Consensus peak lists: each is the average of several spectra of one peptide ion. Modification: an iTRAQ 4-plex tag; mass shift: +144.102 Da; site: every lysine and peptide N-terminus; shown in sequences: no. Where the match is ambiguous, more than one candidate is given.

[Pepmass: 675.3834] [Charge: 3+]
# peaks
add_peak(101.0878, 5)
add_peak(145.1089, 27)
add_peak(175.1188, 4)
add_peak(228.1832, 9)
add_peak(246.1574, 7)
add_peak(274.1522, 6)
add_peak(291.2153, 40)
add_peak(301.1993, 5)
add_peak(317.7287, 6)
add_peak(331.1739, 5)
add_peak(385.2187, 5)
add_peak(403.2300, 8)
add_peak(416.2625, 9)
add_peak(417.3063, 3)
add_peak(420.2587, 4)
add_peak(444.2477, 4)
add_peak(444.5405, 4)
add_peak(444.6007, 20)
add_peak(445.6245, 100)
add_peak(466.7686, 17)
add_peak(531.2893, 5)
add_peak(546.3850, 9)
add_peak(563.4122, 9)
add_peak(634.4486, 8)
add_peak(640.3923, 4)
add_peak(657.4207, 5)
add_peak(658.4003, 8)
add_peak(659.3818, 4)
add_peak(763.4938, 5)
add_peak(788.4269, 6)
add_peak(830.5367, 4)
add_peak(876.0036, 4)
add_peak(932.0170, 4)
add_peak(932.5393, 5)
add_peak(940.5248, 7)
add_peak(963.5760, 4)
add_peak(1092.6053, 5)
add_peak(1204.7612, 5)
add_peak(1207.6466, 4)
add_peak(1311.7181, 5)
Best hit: EGITKDEAEEAKK (0.99)
Mods: only the fixed ones
Monoisotopic mass: 2023.1285 Da
Matched intensity: 44%
Stretches of unproven order: I3-K5, A8-E9
Fragment assignments:
291.2153: y1 +K
563.4122: y2 +K
634.4486: y3 +A
317.7287: y3++
763.4938: y4 +E
963.5760: y6 +AE
1092.6053: y7 +E
1207.6466: y8 +D
876.0036: y12++
274.1522: b1 +E
331.1739: b2 +G
932.5393: b6
466.7686: b6++
531.2893: b7++ +E
546.3850: y2-NH3
246.1574: a1
416.2625: a3
145.1089: cleaved tag

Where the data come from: The sample is from Arabidopsis thaliana. The peptide ions were fragmented by HCD.